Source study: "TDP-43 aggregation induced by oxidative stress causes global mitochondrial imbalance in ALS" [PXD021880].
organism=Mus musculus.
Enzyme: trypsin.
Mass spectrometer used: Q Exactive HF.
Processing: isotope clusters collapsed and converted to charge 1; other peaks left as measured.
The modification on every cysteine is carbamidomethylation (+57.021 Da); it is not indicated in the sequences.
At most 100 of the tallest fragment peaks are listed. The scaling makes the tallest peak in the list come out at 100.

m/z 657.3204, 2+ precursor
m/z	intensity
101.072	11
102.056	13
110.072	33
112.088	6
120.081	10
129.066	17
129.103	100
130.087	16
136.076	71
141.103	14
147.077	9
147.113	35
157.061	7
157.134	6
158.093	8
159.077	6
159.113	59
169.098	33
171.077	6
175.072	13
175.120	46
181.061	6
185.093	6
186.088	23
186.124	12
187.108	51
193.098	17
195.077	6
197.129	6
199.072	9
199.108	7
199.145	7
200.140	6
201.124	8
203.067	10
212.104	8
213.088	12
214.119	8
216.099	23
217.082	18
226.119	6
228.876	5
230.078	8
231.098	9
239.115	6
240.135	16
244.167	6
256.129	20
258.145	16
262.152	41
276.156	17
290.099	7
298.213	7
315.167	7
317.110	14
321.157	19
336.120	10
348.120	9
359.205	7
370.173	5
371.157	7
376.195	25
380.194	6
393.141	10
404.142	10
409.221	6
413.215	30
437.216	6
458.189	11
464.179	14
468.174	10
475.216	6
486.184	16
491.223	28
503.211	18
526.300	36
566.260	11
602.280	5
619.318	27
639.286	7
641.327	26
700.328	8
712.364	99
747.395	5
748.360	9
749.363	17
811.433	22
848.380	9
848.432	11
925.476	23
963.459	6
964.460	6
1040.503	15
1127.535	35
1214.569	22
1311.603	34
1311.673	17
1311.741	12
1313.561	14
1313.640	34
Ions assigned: -
Top candidate: no confident match